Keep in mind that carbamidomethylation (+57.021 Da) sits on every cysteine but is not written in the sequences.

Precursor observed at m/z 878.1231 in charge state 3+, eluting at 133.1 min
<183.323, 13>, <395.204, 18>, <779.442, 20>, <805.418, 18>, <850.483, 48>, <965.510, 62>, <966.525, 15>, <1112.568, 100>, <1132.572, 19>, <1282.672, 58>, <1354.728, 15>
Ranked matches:
1) ATHGPEVLGGVGGFAGLFDASALLGYR: probable, 90%
Mass error: +1.1 ppm
Matched intensity: 89%
Bonds covered: 8 of 26
Source protein: Phosphoribosylformylglycinamidine cyclo-ligase (purM, A0A4Y4B8Z0)
Position in protein: 32-58
Measured neutral mass: 2631.347 Da
Fragment assignments: 395.204: y3, 779.442: y7, 805.418: b8, 850.483: y8, 965.510: y9, 1112.568: y10, 1132.572: b13, 1282.672: y12

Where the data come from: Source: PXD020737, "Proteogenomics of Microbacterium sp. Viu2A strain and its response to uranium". The material is from Microbacterium sp. Conditions of this sample: strain: Viu2A. The proteins underwent trypsin digestion. Acquired on Q Exactive HF.